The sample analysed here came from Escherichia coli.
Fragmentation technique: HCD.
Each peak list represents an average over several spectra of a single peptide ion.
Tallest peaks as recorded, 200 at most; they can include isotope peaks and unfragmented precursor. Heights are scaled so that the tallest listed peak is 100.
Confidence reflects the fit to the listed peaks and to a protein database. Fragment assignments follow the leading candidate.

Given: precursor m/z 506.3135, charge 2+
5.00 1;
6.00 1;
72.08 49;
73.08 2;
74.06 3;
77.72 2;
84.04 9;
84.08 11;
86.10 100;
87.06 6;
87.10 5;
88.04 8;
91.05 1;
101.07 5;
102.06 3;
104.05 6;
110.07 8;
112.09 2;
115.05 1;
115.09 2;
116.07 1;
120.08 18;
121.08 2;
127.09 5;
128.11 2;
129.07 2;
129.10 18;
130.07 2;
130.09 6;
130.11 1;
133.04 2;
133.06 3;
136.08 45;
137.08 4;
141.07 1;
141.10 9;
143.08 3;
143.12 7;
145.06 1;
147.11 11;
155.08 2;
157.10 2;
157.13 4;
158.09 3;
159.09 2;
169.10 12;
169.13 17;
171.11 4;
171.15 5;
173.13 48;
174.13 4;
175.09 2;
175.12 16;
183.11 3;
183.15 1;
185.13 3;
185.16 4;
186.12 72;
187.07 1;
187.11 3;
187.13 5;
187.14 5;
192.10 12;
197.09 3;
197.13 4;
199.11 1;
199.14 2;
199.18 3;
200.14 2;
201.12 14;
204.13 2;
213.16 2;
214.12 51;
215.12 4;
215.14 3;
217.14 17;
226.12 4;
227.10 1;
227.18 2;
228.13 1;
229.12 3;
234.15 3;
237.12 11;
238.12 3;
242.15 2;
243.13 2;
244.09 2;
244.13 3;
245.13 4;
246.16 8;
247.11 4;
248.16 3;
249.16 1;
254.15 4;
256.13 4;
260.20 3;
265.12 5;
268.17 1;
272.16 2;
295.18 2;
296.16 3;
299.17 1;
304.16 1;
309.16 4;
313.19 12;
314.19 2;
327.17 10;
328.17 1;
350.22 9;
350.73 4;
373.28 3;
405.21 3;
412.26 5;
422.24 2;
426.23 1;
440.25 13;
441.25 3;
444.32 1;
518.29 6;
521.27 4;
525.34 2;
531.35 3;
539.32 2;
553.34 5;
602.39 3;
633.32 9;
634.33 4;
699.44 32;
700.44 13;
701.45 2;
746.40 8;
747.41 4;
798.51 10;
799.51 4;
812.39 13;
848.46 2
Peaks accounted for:
- y1, 147.11
- y2, 260.20
- y3, 373.28
- y4, 444.32
- y5, 531.35
- y6, 602.39
- y7, 699.44
- y7++, 350.22
- y8, 798.51
- b2, 214.12
- b3, 313.19
- y1-H2O, 129.10
- y1-NH3, 130.09
- b2-NH3, 197.09
- b3-H2O, 295.18
- b3-NH3, 296.16
- a1, 87.06
- a2, 186.12
- int PA-CO, 141.10
- int AL-CO, 157.13
- int PA, 169.10
- int VP-CO, 169.13
- int VV-CO, 171.15
- int AL, 185.13
- int VP, 197.13
- int VV, 199.14
- int LL-CO, 199.18
- int LL, 227.18
- int SAL-H2O, 254.15
- int PAS, 256.13
- int VPA, 268.17
- int SAL, 272.16
- int PASA, 327.17
- int PASAL, 440.25
- int PASALL, 553.34
- immonium V, 72.08
- immonium K-NH3, 84.08
- immonium L/I, 86.10
- immonium V isotope, 73.08
- immonium L/I isotope, 87.10
- y1-H2O isotope, 130.11
- a2 isotope, 187.13
- b2 isotope, 215.12
- b3 isotope, 314.19
- int PASA isotope, 328.17
- y7++ isotope, 350.73
- int PASAL isotope, 441.25
- y7 isotope, 700.44
- y7 2nd isotope, 701.45
- y8 isotope, 799.51
Peptide call: NVVPASALLK
Estimated confidence: 99%
Mods: none
Molecular formula: C46H82N12O13
Calculated monoisotopic mass: 1010.6124 Da
Matched intensity: 56%
Backbone bonds with an ion: 8 of 9
Organism: Escherichia coli